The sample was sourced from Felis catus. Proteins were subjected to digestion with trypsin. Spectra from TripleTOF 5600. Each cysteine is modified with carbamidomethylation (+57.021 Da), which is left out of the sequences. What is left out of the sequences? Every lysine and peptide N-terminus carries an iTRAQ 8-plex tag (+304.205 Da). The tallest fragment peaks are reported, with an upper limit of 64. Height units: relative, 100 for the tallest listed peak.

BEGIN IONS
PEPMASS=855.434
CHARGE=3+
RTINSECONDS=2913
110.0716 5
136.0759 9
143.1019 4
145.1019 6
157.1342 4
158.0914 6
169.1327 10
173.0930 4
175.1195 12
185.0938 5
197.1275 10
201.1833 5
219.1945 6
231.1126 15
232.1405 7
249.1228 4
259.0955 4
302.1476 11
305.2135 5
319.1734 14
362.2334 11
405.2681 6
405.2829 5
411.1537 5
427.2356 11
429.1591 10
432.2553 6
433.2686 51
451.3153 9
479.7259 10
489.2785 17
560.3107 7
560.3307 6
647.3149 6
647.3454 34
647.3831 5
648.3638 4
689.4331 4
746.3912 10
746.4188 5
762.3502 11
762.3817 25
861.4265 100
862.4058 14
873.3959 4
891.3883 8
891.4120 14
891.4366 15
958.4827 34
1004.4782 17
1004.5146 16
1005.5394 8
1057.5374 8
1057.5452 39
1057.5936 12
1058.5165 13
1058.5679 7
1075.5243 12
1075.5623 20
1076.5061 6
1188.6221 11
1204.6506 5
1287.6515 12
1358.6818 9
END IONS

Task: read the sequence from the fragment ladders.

Given a precursor m/z of 855.434 and a charge of 3+, the neutral mass equals 2563.280 Da.

y series, read from the C-terminus, beginning at water plus a proton (19.018):
y1 175.1195: +156.1017 = R
y2 232.1405: +57.0210 = G
y3 319.1734: +87.0329 = S
y4 432.2553: +113.0819 = L/I
y5 489.2785: +57.0232 = G
y6 560.3107: +71.0322 = A
y7 647.3454: +87.0347 = S
y8 762.3817: +115.0363 = D
y9 891.4120: +129.0303 = E
y10 1004.5146: +113.1026 = L/I
y12 1188.6221: +184.1075 = a mass that would fit A + L/I
MH+ minus the last y ion: 1375.67 = an unassigned stretch

Here is the b series, read from the N-terminus and starting from a proton (1.007):
b1 362.2334: +361.2261 = G with the terminal +304.21
b2 433.2686: +71.0352 = A
b? 746.3912: +313.1226 = an unassigned stretch
b? 861.4265: +115.0353 = D
b? 958.4827: +97.0562 = P
b? 1057.5452: +99.0625 = V

b 1057.5452 plus y 1188.6221 differs from the neutral mass plus two protons by 319.13 = an unassigned stretch

So far the sequence reads GA{313.1226}DPV{319.13}{184.1075}LEDSAGLSGR, with masses in place of the unread parts. Any L could be I.

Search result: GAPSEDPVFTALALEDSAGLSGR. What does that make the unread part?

The gap of 313.1226 is PSE, calculated 313.127.
The gap of 319.13 is FTA, calculated 319.153.
The gap of 184.1075 is LA, calculated 184.121.
Whole peptide: calculated 2563.307 Da, measured 2563.280.

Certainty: 0.99
Ion assignments: {"158.0914": "y1-NH3", "169.1327": "int PV-CO", "173.0930": "int TA", "175.1195": "y1", "185.0938": "int PS", "197.1275": "int PV", "231.1126": "int FT-H2O", "232.1405": "y2", "249.1228": "int FT", "302.1476": "y3-NH3", "305.2135": "intact tag", "319.1734": "y3", "362.2334": "b1", "405.2829": "a2", "429.1591": "int PSED", "432.2553": "y4", "433.2686": "b2", "489.2785": "y5", "560.3107": "y6", "647.3454": "y7", "746.3912": "b5", "762.3817": "y8", "861.4265": "b6", "873.3959": "y9-H2O", "891.4120": "y9", "958.4827": "b7", "1004.5146": "y10", "1057.5374": "y11-H2O", "1057.5452": "b8", "1058.5165": "y11-NH3", "1075.5243": "y11", "1188.6221": "y12", "1287.6515": "b10-H2O", "1358.6818": "b11-H2O"}